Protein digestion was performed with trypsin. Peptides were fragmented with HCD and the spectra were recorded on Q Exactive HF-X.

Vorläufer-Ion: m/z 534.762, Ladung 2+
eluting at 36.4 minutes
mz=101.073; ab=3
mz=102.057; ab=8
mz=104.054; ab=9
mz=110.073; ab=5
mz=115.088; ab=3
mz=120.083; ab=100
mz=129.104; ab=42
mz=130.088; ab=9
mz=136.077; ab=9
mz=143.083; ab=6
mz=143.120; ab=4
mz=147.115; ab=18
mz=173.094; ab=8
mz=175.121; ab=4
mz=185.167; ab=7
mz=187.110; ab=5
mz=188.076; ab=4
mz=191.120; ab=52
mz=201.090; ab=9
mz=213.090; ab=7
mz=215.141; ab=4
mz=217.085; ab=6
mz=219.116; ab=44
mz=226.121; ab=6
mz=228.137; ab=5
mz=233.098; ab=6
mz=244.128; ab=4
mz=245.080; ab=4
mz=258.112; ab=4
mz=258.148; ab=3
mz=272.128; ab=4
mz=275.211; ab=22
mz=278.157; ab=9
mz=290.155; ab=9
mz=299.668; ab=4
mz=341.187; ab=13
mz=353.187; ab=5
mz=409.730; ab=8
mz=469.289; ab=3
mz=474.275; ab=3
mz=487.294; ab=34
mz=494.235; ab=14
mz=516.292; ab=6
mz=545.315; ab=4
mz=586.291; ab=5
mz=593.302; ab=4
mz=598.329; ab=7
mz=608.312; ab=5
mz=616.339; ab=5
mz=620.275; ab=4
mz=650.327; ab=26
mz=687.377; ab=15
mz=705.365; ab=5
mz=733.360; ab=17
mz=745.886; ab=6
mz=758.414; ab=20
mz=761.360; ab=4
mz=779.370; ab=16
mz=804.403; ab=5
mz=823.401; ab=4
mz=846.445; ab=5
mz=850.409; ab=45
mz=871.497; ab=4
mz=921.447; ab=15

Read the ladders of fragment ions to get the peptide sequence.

Taking the precursor at m/z 534.762 with its charge of 2+, we get a neutral mass of 1067.509 Da.

y fragments, read from the C-terminus, starting with one water and one proton (19.018):
y1 147.115: +128.097 = K
y2 278.157: +131.042 = M
y4 494.235: +216.078 = a mass that would fit D + T, or E + S
y5 593.302: +99.067 = V
y6 650.327: +57.025 = G
y7 779.370: +129.043 = E
y8 850.409: +71.039 = A
y9 921.447: +71.038 = A
Final y -> MH+: 147.07 = F

Starting from a proton (1.007), the b series reads from the N-terminus:
b2 219.116: +218.109 = a mass that would fit A + F
b3 290.155: +71.039 = A

Together the steps give FAAEGV(216.078 Da)MK, with each open stretch written as its mass.

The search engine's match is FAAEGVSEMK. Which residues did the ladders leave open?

SE weighs 216.075, for the gap of 216.078.
Total: 1067.496 Da calculated, 1067.509 Da from the precursor.

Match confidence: 0.99
Fragment matches: [(102.06, "E immonium"), (104.05, "M immonium"), (115.09, "AA-CO internal"), (120.08, "F immonium"), (129.10, "y_1-H2O"), (130.09, "y_1-NH3"), (143.08, "AA internal"), (147.12, "y_1"), (173.09, "AE-CO internal"), (187.11, "VS internal"), (191.12, "a_2"), (201.09, "AE internal"), (217.09, "SE internal"), (219.12, "b_2"), (258.11, "AEG internal"), (272.13, "AAE internal"), (278.16, "y_2"), (290.16, "b_3"), (494.24, "y_4"), (593.30, "y_5"), (650.33, "y_6"), (761.36, "y_7-H2O"), (779.37, "y_7"), (850.41, "y_8"), (921.45, "y_9")]